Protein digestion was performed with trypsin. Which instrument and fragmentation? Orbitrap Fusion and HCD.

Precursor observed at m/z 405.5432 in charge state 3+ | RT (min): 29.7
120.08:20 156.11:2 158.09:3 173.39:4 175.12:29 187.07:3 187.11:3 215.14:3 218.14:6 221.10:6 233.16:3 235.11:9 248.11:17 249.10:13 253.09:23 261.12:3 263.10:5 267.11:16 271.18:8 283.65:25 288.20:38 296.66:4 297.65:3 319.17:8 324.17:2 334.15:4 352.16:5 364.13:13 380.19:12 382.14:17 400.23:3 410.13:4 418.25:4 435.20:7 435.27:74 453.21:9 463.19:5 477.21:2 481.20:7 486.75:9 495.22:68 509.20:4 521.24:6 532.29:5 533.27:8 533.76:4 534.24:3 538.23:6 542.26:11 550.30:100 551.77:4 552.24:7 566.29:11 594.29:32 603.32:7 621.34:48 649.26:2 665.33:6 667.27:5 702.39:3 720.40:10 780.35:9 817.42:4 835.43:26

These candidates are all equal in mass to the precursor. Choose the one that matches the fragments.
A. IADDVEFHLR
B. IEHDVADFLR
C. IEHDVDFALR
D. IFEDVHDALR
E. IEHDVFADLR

B fits best. Matched b and y ion counts: 2 for A, 16 for B, 11 for C, 2 for D and 11 for E.

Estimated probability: 99%
Peak labels: Imm-F (120.08); y1-17 (158.09); y1 (175.12); int(AD) (187.07); a2 (215.14); y3(2+) (218.14); int(DF-28) (235.11); b4(2+) (248.11); int(EH-18) (249.10); int(HD) (253.09); int(DF) (263.10); int(EH) (267.11); y2-17 (271.18); y2 (288.20); b5(2+) (297.65); int(HDV) (352.16); int(EHD-18) (364.13); b3 (380.19); int(EHD) (382.14); y3-17 (418.25); y3 (435.27); b4-18 (477.21); int(EHDV) (481.20); y8(2+) (486.75); b4 (495.22); y4-18 (532.29); y4-17 (533.27); y9-18(2+) (542.26); y4 (550.30); b5 (594.29); y5-18 (603.32); y5 (621.34); b6 (665.33); y6-18 (702.39); y6 (720.40); b7 (780.35); y7-18 (817.42); y7 (835.43)